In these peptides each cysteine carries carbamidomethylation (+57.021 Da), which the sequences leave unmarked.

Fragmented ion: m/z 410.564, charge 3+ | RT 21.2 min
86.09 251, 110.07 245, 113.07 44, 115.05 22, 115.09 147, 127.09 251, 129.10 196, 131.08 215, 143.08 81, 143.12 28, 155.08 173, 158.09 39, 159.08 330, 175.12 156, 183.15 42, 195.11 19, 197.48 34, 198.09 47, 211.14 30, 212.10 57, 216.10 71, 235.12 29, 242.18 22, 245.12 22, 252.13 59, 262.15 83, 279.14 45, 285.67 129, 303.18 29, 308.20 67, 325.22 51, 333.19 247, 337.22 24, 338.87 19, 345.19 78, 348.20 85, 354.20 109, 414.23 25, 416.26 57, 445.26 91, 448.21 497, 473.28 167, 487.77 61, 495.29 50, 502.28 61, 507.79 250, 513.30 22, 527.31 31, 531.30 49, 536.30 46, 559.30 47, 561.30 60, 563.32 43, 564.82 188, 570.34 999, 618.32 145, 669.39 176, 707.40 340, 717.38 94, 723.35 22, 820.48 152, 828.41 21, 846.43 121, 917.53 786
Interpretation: AALKEVGLDASR
P(correct): 0.90
Modified residues: none; Formula: C52H92N16O18; Calculated monoisotopic mass: 1228.6776 Da; Matched intensity: 29%; Bond coverage: 10 of 11; From protein: Fimbrin (SMACR_06170, A0A8S8ZRL9); Position in protein: 58-69; Protein's organism: Sordaria macrospora; Observed mass: 1228.670 Da
Peaks accounted for: 175.12 [y1]; 262.15 [y2]; 333.19 [y3]; 448.21 [y4]; 561.30 [y5]; 618.32 [y6]; 717.38 [y7]; 846.43 [y8]; 487.77 [y9^2]; 143.08 [b2]; 513.30 [b5]; 669.39 [b7]; 158.09 [y1-NH3]; 245.12 [y2-NH3]; 216.10 [y4-NH3^2]; 828.41 [y8-H2O]; 495.29 [b5-H2O]; 115.09 [a2]; 414.23 [int(KEVG)]; 86.09 [immonium L/I]

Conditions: Species sampled: Sordaria macrospora. The sample: strain: R19027 (wild type); genotype: wild type; genome: PRJNA391581; material: mycelium; time: 7 days; medium: BMM liquid medium; method: trypsin digestion, pH 8. Proteins were cut into peptides with trypsin.